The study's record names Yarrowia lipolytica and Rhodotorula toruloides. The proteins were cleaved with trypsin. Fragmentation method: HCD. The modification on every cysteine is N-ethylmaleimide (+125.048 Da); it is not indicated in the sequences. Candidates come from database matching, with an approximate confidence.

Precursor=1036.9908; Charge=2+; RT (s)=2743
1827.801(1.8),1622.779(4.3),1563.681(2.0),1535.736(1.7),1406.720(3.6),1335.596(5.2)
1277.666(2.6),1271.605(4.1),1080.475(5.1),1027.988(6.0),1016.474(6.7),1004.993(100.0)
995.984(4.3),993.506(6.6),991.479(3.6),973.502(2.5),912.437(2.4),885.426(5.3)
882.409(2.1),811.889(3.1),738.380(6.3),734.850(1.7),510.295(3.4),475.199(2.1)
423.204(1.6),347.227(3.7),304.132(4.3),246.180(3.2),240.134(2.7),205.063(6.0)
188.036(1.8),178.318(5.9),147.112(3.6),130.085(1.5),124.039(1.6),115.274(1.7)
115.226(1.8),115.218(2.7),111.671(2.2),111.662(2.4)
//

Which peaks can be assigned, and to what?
{"y1+ +K": 147.112, "y2+ +V": 246.180, "y3+ +T": 347.227, "y4+ +Y": 510.295, "y6+ +PM": 738.380, "y9+ +PGT": 993.506, "y11+ +QR": 1277.666, "y12+ +E": 1406.720, "y13+ +E": 1535.736, "y14+ +S": 1622.779, "y14++": 811.889, "y15++ +F": 885.426, "b2+ +GM(ox)": 205.063, "b3+ +V": 304.132, "b9+": 1080.475, "b12+ +PGT": 1335.596, "b14+ +PM": 1563.681, "b16+ +YT": 1827.801, "y1-NH3+": 130.085, "b3-CH4SO+": 240.134, "b9-CH4SO+": 1016.474, "b12-CH4SO+": 1271.605, "precursor-CH4SO++": 1004.993, "precursor-H2O++": 1027.988}

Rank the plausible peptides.
1. GM(ox)VFSEEQRPGTPMYTVK (0.99)

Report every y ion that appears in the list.
y1, y2, y3, y4, y6, y9, y11, y12, y13, y14 and y15.

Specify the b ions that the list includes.
b2, b3, b9, b12, b14 and b16.

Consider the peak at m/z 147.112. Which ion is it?
The m/z 147.112 peak is y1+, meaning the last residue (K), charge 1+.